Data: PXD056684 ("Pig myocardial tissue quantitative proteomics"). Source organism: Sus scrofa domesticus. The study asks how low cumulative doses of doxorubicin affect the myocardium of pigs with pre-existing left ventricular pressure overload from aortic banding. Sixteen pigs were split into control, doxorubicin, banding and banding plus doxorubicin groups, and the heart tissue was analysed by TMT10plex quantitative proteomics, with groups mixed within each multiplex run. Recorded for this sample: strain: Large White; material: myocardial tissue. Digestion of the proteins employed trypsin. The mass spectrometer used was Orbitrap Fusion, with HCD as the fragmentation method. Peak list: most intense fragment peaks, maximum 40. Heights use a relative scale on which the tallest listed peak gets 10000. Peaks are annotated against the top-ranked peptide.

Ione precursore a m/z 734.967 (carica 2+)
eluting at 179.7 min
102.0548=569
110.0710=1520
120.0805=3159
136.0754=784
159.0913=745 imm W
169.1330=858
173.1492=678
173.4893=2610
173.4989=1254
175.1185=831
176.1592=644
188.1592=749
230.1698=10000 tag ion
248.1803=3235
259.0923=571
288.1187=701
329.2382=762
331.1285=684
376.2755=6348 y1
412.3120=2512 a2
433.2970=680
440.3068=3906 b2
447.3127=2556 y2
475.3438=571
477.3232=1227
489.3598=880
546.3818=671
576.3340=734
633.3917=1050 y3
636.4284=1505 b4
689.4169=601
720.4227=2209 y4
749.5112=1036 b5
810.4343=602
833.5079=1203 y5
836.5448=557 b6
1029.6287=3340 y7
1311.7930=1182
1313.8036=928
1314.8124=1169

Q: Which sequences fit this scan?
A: (tmt)-PLPVISWAK(tmt) - 0.99